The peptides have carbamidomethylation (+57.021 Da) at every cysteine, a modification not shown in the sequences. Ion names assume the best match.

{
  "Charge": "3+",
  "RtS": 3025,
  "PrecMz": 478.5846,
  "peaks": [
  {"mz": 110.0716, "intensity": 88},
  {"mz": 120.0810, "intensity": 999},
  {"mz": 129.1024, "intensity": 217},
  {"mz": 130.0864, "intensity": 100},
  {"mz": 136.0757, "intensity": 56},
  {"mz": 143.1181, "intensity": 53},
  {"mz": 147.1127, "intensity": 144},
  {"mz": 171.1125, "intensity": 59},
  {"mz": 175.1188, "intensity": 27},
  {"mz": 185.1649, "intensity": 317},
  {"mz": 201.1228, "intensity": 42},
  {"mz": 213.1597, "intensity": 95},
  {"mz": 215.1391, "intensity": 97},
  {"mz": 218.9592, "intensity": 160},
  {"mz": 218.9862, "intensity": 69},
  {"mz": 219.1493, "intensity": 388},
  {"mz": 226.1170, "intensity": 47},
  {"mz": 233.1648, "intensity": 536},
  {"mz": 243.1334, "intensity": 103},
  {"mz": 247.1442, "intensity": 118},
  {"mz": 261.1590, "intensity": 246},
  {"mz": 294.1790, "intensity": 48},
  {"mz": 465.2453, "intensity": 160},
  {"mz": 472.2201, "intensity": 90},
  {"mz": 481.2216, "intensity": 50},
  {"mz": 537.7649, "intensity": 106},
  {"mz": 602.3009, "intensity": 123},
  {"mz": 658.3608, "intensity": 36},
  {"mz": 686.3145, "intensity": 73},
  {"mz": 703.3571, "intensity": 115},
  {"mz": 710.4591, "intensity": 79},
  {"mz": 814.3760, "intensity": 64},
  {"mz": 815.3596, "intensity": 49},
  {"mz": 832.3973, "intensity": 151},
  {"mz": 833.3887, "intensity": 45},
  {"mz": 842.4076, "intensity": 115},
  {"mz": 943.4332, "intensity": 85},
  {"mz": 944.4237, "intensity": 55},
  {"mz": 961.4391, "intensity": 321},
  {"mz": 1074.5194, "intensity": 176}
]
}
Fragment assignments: y1 = 147.11; y4 = 465.25; y5 = 602.30; y6 = 703.36; y7 = 832.40; y8 = 961.44; y8^2+ = 481.22; y9 = 1074.52; y9^2+ = 537.76; b2 = 261.16; y1-H2O = 129.10; y1-NH3 = 130.09; y7-H2O = 814.38; y7-NH3 = 815.36; y8-H2O = 943.43; y8-H2O^2+ = 472.22; a2 = 233.16; internal VL-CO = 185.16; internal VL = 213.16; internal LE-CO = 215.14; internal FV-CO = 219.15; internal LE = 243.13; internal FV = 247.14; H immonium = 110.07; F immonium = 120.08
Putative IDs:
1. IFVLEETHGFNK (0.95)
Mods: none
Monoisotopic mass: 1432.7351 Da
Precursor mass error: -2.2 ppm
Backbone bonds with an ion: 8 of 11
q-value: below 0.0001
Taxon: Drosophila melanogaster
Residues whose order the peaks leave open: I1-F2, G9-N11

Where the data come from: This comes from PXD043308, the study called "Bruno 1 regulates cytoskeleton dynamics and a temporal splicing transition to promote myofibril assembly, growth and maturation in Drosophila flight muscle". The sample was prepared from Drosophila melanogaster. Recorded for this sample: material: flight muscle. Digestion: trypsin. Measured on Q Exactive HF (HCD).